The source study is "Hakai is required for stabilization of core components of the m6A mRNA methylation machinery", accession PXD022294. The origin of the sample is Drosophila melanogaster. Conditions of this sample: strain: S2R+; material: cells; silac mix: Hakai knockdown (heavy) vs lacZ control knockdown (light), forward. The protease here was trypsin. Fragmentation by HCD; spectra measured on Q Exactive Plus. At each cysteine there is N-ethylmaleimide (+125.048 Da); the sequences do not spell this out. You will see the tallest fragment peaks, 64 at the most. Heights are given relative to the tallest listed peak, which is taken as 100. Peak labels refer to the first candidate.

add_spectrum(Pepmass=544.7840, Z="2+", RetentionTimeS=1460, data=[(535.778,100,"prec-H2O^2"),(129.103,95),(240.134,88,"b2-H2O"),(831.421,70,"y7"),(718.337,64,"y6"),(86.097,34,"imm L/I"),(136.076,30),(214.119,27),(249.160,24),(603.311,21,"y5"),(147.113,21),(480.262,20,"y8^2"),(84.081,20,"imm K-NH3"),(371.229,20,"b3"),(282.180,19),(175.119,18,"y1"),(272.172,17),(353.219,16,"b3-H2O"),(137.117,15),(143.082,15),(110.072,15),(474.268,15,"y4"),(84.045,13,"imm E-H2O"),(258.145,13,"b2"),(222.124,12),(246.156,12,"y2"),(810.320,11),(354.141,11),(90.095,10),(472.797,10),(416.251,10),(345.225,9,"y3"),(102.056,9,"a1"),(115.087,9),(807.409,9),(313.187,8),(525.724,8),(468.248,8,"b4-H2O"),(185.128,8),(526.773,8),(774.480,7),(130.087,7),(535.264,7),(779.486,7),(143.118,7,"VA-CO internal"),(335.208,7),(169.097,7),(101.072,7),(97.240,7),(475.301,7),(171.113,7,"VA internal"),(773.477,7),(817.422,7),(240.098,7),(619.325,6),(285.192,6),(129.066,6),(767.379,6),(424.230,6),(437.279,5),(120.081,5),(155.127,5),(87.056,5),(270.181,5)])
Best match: EKIDEEVAR (99%)
Modified residues: none
Chemical formula: C45H77N13O18
Error: +2.3 ppm
Backbone bonds with an ion: 8 of 8
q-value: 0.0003
Species: Drosophila melanogaster